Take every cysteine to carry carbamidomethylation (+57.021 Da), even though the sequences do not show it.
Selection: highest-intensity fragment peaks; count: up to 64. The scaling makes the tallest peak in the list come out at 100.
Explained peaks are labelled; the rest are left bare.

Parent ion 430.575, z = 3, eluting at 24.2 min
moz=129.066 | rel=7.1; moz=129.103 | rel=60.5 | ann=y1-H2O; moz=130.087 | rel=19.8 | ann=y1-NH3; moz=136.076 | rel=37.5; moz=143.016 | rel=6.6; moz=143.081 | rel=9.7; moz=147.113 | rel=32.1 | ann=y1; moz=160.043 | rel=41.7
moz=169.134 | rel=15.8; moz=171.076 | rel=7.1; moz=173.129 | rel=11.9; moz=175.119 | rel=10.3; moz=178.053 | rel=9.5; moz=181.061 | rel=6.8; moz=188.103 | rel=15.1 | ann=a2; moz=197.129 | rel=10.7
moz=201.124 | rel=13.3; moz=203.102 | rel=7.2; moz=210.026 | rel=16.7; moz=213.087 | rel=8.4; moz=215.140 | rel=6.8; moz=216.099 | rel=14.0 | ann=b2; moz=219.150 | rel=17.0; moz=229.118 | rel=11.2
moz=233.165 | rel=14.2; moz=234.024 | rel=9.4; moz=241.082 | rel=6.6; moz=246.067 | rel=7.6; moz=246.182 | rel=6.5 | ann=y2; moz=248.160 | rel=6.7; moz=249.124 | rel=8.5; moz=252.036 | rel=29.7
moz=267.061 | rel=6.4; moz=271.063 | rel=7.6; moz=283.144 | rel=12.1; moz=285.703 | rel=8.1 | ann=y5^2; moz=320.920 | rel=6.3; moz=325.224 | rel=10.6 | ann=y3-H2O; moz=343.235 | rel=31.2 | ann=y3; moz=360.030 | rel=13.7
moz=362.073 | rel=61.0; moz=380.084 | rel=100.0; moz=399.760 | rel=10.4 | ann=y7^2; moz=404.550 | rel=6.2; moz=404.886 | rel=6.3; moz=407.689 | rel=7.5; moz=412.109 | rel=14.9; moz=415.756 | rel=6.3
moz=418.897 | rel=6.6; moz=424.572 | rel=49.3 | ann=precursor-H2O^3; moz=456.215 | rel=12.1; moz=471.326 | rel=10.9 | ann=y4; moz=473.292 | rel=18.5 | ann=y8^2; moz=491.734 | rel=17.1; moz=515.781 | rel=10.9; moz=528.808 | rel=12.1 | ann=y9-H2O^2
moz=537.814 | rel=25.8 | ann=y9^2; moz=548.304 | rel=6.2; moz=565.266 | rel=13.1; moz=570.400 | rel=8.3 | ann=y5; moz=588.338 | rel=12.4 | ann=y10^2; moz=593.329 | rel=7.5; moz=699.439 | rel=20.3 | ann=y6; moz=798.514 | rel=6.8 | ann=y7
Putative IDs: {"NTEFVEVKPVK": "99%"}
Chemical formula: C59H96N14O18; Calculated monoisotopic mass: 1288.7027 Da; Matched intensity: 36%; Cleavages seen: 10 of 10; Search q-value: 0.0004; From protein: Large ribosomal subunit protein eL21 (rpl21, Q54X53); Protein positions: 145-155

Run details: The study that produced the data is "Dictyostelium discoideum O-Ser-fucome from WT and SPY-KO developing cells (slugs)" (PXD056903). The origin of the sample is Dictyostelium discoideum. Experimental condition: strain: AX3; genotype: wild type; treatment: immunoprecipitation with anti-O-Ser-fucose antibody; extract: anti-FOS immunoprecipitate. Proteins were digested with trypsin. Precursors were fragmented using HCD; instrument: Q Exactive Plus.